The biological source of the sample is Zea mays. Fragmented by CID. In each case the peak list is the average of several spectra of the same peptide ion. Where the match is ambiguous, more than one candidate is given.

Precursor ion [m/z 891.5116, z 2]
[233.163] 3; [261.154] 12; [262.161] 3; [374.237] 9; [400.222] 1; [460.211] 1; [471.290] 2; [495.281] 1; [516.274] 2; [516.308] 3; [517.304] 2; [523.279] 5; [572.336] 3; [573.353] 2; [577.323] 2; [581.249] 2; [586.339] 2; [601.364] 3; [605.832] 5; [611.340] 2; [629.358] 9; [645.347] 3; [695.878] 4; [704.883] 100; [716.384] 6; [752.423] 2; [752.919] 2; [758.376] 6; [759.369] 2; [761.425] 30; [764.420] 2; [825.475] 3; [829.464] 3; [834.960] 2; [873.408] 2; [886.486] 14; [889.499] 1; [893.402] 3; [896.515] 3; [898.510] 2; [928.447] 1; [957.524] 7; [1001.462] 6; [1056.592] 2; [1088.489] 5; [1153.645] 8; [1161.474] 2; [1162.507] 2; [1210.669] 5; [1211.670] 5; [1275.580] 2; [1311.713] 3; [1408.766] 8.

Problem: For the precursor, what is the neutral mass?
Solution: It is 1781.009 Da, since (m/z − 1.00728) × 2 gives that value.

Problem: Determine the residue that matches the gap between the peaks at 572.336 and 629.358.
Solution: A residue mass of 57.021, that of glycine (G), matches the observed gap of 57.022.

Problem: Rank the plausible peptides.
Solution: LFLPTGPVAGLAEQQLK (prob. 0.99)

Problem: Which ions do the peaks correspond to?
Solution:
a(2)	233.163
b(2)	261.154
b(2) M+1	262.161
b(3)	374.237
b(4)	471.290
y(4)	516.308
y(4) M+1	517.304
int(PTGPVA)	523.279
b(5)	572.336
y(11)²⁺	577.323
a(6)	601.364
y(12)²⁺	605.832
b(6)-H2O	611.340
b(6)	629.358
y(5)	645.347
y(14)-H2O²⁺	695.878
y(14)²⁺	704.883
y(6)	716.384
y(15)-H2O²⁺	752.423
y(15)-NH3²⁺	752.919
y(15)²⁺	761.425
b(8)	825.475
y(7)	829.464
y(16)²⁺	834.960
y(8)	886.486
b(9)	896.515
y(9)	957.524
y(10)	1056.592
y(11)	1153.645
y(12)	1210.669
y(12) M+1	1211.670
y(13)	1311.713
y(14)	1408.766

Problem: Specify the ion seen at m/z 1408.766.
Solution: Ion: y(14). m/z: 1408.766. Corresponds to the last 14 residues (PTGPVAGLAEQQLK), charge 1+.

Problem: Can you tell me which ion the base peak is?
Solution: The ion observed at m/z 704.883 is y(14)²⁺. It represents the last 14 residues (PTGPVAGLAEQQLK), charge 2+.

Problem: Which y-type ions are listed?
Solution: y4, y5, y6, y7, y8, y9, y10, y11, y12, y13, y14, y15 and y16.